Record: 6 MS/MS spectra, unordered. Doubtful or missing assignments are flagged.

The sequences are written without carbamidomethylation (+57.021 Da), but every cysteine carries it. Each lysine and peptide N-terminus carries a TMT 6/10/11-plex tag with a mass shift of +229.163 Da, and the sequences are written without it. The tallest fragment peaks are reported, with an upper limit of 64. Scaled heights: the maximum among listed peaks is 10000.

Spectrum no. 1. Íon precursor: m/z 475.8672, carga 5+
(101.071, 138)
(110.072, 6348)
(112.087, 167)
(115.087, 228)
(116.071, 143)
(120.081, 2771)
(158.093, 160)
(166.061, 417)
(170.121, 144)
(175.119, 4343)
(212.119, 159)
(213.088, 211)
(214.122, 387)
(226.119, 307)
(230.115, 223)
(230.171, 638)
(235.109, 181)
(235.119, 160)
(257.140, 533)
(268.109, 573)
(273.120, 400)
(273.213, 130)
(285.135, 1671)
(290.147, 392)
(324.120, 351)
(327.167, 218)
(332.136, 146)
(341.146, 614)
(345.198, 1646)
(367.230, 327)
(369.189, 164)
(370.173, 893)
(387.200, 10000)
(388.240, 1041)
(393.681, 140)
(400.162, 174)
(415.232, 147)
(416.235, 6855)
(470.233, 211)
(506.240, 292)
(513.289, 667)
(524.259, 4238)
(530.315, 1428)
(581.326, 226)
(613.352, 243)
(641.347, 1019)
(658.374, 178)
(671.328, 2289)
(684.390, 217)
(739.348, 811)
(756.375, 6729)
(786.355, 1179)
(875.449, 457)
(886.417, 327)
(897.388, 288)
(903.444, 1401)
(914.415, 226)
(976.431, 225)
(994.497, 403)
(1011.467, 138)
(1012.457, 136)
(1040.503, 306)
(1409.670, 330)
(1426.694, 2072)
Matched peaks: none
Candidate peptides: no confident match

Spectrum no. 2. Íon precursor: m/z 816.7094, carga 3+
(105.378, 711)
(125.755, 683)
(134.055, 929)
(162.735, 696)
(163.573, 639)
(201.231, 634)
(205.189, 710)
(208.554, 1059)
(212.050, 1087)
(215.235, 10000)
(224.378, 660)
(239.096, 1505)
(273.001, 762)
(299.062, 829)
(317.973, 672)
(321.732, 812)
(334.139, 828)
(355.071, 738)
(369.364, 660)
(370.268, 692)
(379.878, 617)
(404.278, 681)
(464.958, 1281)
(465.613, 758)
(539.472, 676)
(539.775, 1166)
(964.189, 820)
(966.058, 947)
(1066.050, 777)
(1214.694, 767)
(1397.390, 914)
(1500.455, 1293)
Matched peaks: none
Candidate peptides: unassigned

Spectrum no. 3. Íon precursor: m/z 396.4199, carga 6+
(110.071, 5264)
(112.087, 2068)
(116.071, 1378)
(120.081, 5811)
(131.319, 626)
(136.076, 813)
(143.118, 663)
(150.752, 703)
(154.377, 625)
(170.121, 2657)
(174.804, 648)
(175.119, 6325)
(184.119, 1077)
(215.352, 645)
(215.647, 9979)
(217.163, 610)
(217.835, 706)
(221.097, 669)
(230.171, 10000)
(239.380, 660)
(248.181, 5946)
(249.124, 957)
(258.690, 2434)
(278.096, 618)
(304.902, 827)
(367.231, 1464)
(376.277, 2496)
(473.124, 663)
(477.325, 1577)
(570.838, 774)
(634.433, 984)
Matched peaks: none
Candidate peptides: none found

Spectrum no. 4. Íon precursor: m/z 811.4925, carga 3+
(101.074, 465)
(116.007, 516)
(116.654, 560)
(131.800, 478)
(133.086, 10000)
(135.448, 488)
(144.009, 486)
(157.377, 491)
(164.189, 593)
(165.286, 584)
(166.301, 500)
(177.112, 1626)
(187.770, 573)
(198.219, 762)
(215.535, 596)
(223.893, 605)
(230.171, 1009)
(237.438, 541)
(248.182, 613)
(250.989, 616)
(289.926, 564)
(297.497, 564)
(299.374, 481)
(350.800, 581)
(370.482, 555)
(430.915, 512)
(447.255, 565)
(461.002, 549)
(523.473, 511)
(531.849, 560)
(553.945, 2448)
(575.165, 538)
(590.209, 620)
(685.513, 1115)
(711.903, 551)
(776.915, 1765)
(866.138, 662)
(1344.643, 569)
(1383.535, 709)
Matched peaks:
- 447.255: y5 2+
- 230.171: whole tag
Candidate peptides: {"VKRSVVVPTDPWFSK": 0.60}

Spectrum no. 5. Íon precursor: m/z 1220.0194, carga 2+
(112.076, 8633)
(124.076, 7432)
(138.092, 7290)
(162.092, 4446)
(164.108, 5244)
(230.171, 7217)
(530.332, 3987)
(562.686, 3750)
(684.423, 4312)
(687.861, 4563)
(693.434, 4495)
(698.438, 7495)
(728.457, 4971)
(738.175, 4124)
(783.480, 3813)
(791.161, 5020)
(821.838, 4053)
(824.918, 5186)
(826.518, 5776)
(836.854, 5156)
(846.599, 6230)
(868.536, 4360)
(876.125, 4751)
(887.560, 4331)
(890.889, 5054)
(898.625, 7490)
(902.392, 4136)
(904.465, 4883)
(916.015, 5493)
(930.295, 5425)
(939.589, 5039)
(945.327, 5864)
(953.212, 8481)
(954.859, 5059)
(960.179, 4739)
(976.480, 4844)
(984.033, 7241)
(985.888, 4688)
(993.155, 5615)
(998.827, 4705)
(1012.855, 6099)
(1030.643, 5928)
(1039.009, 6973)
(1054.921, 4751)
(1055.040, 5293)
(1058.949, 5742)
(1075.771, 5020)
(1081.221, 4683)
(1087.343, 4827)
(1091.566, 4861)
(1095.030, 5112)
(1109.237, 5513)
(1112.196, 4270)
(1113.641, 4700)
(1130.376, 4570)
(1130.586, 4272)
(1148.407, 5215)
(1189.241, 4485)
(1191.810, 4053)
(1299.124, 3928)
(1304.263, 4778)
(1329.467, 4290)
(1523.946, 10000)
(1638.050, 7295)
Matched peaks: none
Candidate peptides: no reliable match

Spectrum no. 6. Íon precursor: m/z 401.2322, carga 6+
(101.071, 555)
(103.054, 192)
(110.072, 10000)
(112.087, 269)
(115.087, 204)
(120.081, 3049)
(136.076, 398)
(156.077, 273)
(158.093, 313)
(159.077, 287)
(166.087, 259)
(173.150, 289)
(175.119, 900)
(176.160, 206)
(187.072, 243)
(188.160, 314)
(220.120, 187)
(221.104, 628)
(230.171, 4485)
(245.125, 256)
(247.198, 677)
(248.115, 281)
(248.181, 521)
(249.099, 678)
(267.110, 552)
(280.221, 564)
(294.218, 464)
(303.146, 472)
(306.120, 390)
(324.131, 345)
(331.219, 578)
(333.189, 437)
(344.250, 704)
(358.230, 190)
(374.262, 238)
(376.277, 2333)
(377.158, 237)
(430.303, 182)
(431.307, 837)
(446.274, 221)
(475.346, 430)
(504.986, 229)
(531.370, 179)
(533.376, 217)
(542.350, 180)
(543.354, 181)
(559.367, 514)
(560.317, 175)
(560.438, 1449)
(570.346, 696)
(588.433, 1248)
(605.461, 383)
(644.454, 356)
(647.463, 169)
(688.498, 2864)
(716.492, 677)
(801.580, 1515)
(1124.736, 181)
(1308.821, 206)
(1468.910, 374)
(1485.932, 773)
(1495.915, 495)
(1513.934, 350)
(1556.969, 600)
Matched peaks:
- 166.087: y1
- 303.146: y2
- 1513.934: b9
- 1124.736: b5-NH3
- 1308.821: b7-NH3
- 1495.915: b9-H2O
- 1485.932: a9
- 101.071: immonium Q
- 110.072: immonium H
- 112.087: immonium R-NH3
- 120.081: immonium F
- 230.171: whole tag
Candidate peptides: {"RLEKRPSSTALHQHHF": 0.40}

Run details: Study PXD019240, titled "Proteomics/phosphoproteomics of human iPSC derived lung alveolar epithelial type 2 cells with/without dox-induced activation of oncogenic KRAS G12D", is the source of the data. Species: Homo sapiens. Protease for the digest: trypsin. Tandem mass spectra were obtained on Q Exactive HF-X. The software merged each recognised isotope cluster into one peak at charge 1.